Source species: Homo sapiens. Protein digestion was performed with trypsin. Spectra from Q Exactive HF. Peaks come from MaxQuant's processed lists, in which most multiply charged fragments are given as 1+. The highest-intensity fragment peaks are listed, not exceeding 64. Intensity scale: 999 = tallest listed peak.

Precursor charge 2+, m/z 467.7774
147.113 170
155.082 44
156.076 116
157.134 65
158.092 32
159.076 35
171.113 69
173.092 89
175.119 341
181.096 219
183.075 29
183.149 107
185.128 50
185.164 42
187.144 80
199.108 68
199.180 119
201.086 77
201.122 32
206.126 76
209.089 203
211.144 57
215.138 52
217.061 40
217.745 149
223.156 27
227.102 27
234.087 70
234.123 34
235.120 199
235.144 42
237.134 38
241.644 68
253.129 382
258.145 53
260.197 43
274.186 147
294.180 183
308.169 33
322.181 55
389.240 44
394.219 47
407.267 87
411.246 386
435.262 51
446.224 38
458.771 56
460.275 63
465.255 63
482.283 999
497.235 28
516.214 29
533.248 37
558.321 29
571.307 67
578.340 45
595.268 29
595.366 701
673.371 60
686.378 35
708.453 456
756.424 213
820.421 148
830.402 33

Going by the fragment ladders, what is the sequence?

Given a precursor m/z of 467.7774 and a charge of 2+, the neutral mass equals 933.540 Da.

y ions: C-terminus first, starting mass water plus a proton (19.018):
y1 175.119: +156.101 = R
y2 274.186: +99.067 = V
y3 411.246: +137.060 = H
y4 482.283: +71.037 = A
y5 595.366: +113.083 = L/I
y6 708.453: +113.087 = L/I
Spacing between the final y ion and MH+: 226.09 = a gap that fits E + P (order open)

The steps fix [226.09]LLAHVR, where a mass stands for residues that they leave open. Any L could be I.

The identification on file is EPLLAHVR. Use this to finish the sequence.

- EP: calculated 226.095, observed 226.09
Whole peptide: calculated 933.540 Da, measured 933.540.

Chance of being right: 0.99
Marked peaks:
mz,ion
157.134,internal LA-CO
158.092,y1-NH3
175.119,y1
183.149,internal PL-CO
185.128,internal LA
199.108,a2
209.089,b2-H2O
211.144,internal PL
227.102,b2
237.134,internal HV
241.644,y4++
274.186,y2
308.169,internal AHV
394.219,y3-NH3
411.246,y3
435.262,b4-H2O
458.771,precursor-H2O++
465.255,y4-NH3
482.283,y4
578.340,y5-NH3
595.366,y5
708.453,y6